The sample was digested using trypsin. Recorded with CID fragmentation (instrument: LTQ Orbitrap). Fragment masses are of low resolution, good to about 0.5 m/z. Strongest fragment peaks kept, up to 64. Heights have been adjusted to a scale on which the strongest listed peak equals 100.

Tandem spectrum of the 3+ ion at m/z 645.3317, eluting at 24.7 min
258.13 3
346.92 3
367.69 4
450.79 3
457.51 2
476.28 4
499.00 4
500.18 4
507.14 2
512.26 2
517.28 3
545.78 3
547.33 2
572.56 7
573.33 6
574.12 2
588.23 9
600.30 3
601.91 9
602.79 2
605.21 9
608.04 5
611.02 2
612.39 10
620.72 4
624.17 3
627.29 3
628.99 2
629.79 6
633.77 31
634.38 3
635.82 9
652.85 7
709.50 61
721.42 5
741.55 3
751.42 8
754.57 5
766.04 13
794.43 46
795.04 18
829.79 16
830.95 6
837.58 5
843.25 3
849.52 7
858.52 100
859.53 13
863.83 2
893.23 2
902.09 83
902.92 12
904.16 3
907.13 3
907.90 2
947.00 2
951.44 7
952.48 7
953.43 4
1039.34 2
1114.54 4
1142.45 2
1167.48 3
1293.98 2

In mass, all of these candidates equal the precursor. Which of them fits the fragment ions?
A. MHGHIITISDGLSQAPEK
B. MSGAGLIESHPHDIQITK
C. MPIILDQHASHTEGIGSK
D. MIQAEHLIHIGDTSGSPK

Answer: B (MSGAGLIESHPHDIQITK).

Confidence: 0.99
Fragment annotation:
| m/z | ion |
|---|---|
| 258.13 | b3-H2O |
| 517.28 | b6 |
| 588.23 | y10++ |
| 601.91 | y17+++ |
| 612.39 | b7-H2O |
| 652.85 | y11++ |
| 709.50 | y12++ |
| 766.04 | y13++ |
| 794.43 | y14++ |
| 829.79 | y15++ |
| 858.52 | y16++ |
| 902.09 | y17++ |
| 951.44 | y8 |